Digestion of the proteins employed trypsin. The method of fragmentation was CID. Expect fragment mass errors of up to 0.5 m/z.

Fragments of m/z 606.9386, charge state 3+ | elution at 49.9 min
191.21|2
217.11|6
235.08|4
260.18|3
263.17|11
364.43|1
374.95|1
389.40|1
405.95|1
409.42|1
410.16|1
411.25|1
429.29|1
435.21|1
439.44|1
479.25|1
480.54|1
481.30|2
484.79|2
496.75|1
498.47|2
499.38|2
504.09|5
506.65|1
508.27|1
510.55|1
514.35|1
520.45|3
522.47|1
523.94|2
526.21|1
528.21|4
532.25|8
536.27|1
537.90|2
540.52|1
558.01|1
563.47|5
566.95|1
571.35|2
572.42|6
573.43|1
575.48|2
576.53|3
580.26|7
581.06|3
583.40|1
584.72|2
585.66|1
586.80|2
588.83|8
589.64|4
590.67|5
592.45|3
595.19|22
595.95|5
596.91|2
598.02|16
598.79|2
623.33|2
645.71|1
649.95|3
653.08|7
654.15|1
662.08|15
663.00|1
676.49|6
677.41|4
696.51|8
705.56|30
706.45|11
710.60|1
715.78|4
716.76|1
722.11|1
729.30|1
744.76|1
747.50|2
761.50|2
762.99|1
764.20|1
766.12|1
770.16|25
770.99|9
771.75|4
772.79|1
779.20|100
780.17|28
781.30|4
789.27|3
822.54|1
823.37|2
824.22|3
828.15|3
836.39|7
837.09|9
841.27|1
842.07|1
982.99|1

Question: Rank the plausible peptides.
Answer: {"FDFSYHQAM(ox)TADEIK": 0.99}

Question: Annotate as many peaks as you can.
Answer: 779.20: y(13)++; 705.56: y(12)++; 770.16: y(13)-H2O++; 662.08: y(11)++; 263.17: b(2); 837.09: b(14)++; 696.51: y(12)-H2O++; 836.39: y(14)++; 580.26: y(10)++; 572.42: b(9)++; 676.49: y(6); 235.08: a(2); 260.18: y(2); 823.37: y(7)

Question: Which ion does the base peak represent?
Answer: At m/z 779.20 the ion is y(13)++, which denotes the last 13 residues (FSYHQAMTADEIK), charge 2+.